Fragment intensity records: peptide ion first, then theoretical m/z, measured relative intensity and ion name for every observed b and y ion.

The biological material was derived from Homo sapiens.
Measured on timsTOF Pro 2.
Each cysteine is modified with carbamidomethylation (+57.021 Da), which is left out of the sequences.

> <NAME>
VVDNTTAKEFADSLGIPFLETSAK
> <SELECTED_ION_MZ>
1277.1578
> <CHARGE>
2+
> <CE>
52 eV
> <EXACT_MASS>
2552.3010
{630.309, 650}(b6) {701.346, 625}(b7) {892.477, 625}(y8) {1105.552, 550}(b10)
{1661.838, 1000}(b16)

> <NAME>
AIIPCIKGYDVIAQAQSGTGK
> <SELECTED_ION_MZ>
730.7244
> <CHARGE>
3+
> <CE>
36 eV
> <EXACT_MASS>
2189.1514
{298.213, 800}(b3) {362.203, 611}(y4) {424.217, 256}(y9 2+) {449.235, 544}(y5)
{480.759, 789}(y10 2+) {566.297, 300}(b10 2+) {577.294, 544}(y6) {615.831, 122}(b11 2+)
{648.331, 678}(y7) {668.380, 278}(b6) {761.897, 289}(y15 2+) {776.390, 1000}(y8)
{847.427, 933}(y9) {853.496, 222}(b8) {943.496, 267}(b18 2+) {946.980, 600}(y18 2+)
{960.511, 133}(y10) {1003.522, 522}(y19 2+) {1059.579, 444}(y11) {1131.587, 867}(b10)
{1230.655, 344}(b11) {1394.691, 267}(y14) {1414.776, 256}(b13) {1522.786, 133}(y15)

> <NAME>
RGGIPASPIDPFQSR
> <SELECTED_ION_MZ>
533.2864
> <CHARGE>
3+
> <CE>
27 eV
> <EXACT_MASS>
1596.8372
{271.151, 96}(b3) {317.669, 170}(y5 2+) {320.182, 44}(b7 2+) {368.709, 315}(b8 2+)
{375.182, 196}(y6 2+) {384.235, 578}(b4) {390.210, 219}(y3) {431.725, 152}(y7 2+)
{480.251, 159}(y8 2+) {523.767, 111}(y9 2+) {537.278, 167}(y4) {552.325, 363}(b6)
{559.285, 200}(y10 2+) {634.331, 1000}(y5) {639.357, 689}(b7) {749.358, 382}(y6)
{849.494, 89}(b9) {862.442, 41}(y7) {959.495, 126}(y8) {964.521, 163}(b10)
{1046.526, 85}(y9) {1117.564, 37}(y10)